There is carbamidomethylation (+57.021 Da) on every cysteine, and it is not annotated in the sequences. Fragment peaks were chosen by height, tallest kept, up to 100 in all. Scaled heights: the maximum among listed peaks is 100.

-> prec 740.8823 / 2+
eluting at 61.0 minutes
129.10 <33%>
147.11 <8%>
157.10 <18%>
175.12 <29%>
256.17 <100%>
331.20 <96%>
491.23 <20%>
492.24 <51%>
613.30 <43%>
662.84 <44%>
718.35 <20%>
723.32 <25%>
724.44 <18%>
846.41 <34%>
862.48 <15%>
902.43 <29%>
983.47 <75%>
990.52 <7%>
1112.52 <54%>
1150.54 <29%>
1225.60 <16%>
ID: GVVLEHQVQCPSK, confident, 99%
PTMs: only the fixed ones | Formula: C63H105N19O20S | Theoretical neutral mass: 1479.7504 Da | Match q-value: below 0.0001 | Protein match: Glycosyl transferase, group 2 family protein (PP_1793, Q88LY3) | Protein positions: 649-661 | Taxon: Pseudomonas putida
Fragment assignments: 129.10 is a2; 147.11 is y1; 157.10 is b2; 256.17 is b3; 331.20 is y3; 491.23 is y4; 492.24 is y8++; 613.30 is y10++; 662.84 is y11++; 718.35 is y6; 846.41 is y7; 862.48 is b8; 983.47 is y8; 1112.52 is y9; 1225.60 is y10

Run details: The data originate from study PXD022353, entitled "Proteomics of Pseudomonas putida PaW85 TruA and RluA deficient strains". The sample is from Pseudomonas putida KT2440. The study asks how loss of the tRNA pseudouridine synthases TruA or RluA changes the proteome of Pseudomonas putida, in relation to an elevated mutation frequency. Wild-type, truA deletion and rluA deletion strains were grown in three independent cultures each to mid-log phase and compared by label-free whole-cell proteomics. Proteolysis was carried out with trypsin. Measurements were performed with LTQ Orbitrap XL as the instrument.